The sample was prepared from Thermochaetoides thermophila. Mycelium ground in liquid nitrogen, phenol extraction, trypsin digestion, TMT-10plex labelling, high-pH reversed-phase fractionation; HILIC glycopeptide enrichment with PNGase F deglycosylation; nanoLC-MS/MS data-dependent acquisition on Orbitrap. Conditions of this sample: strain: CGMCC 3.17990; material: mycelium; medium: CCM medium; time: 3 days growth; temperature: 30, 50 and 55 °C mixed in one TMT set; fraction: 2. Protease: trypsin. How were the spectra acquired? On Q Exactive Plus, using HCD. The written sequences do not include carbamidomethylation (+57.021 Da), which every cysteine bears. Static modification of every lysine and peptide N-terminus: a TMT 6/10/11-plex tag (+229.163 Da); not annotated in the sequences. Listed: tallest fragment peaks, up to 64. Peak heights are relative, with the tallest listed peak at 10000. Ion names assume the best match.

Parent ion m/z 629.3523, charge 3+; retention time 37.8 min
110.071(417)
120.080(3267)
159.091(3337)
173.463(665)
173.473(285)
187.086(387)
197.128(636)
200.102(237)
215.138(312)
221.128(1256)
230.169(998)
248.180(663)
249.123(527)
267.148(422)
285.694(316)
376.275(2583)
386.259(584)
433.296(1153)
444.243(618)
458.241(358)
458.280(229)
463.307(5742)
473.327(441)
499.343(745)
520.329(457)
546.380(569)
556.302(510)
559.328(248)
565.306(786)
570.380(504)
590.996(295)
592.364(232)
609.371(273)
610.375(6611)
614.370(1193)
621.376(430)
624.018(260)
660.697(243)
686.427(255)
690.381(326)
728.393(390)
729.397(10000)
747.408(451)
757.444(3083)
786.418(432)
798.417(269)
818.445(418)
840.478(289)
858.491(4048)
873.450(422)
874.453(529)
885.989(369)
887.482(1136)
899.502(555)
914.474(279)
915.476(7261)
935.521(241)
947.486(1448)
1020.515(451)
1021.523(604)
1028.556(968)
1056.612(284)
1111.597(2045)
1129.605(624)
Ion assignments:
y1 +K	376.275
y2 +S	463.307
y3 +F	610.375
y4 +F	757.444
y5 +T	858.491
b2 +GV	386.259
b3 +L	499.343
b4 +N[+0.9840]	614.370
b5 +D	729.397
b6 +W	915.476
b7 +I	1028.556
b8 +T	1129.605
y3-H2O	592.364
y5-H2O	840.478
b8-H2O	1111.597
a6	887.482
int IT-H2O	197.128
int IT	215.138
int TF-CO	221.128
int TF	249.123
imm. F	120.080
imm. W	159.091
cleaved tag	230.169
Plausible peptides:
1. GVLN[+0.9840]DWITFFSK - almost certain
Modified residues: deamidation on N4
Molecular formula: C85[13C]8H138N16[15N]2O23
Calculated mass: 1885.0391 Da
Precursor mass error: -2.2 ppm
Intensity explained: 76%
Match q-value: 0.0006
From protein: Putative heme binding protein (CTHT_0052070, G0SDK1)
Position in protein: 95-106
Precursor neutral mass: 1885.035 Da